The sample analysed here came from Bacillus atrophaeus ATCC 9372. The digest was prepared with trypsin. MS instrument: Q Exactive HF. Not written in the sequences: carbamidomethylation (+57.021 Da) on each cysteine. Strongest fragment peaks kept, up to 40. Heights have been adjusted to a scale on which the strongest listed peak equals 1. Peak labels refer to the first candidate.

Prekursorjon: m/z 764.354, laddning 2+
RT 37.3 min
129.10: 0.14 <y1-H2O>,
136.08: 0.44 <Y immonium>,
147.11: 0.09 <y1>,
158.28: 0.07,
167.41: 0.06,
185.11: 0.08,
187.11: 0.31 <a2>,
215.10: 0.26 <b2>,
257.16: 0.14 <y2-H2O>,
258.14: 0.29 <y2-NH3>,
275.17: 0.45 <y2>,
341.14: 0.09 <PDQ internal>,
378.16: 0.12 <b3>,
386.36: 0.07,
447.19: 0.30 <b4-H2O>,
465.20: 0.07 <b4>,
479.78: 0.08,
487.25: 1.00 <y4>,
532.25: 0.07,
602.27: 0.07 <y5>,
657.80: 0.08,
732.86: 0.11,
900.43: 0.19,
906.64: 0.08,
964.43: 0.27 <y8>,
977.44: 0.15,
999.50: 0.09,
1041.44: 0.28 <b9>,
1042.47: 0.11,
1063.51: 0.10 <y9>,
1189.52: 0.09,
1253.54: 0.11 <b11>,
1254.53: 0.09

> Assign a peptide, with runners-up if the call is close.
DVYSVSM[Oxidation]KDPDQK - 99%

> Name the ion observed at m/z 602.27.
The peak at m/z 602.27 comes from y5, that is, the last 5 residues (DPDQK), charge 1+.

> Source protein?
Spore membrane component (BATR1942_09340, A0ABM5LYI6), residues 251 to 263.

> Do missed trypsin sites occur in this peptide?
1 found, after K8.